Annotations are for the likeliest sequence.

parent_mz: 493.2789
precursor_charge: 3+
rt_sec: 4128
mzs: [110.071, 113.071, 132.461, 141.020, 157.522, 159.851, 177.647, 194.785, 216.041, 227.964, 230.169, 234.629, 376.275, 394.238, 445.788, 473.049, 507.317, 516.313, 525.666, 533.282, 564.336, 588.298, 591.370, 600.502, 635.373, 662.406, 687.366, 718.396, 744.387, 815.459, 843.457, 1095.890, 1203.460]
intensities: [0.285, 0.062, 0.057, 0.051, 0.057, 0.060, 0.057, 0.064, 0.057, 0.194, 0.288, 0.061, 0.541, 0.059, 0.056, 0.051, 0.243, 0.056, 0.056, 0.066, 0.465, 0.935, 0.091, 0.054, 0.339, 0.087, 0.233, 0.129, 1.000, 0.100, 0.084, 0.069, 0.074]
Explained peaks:
376.275: y1
507.317: y2
564.336: y3
635.373: y4
588.298: b3
687.366: b4
744.387: b5
843.457: b6
815.459: a6
230.169: cleaved tag
Putative peptide: (tmt)-GWDVGVAGMK(tmt)
Confidence in the match: 0.99
Modifications: a TMT 6/10/11-plex tag on the N-terminus and a TMT 6/10/11-plex tag on K10; Error: -1.1 ppm; Cleavages seen: 7 of 9; Protein: 39 kDa FK506-binding nuclear protein (Fkbp39, P54397); Location: 308-317; Measured neutral mass: 1476.815 Da; Order taken from the database: G1-D3

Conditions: Organism: Drosophila melanogaster. The sample: material: embryos; time: 18-24 h after egg laying; extract: anti-HA immunoprecipitation; mixed conditions: BRWD3-HA IP and Oregon-R control IP, 3 replicates each. The proteins underwent trypsin digestion. Setup: Orbitrap Fusion, HCD.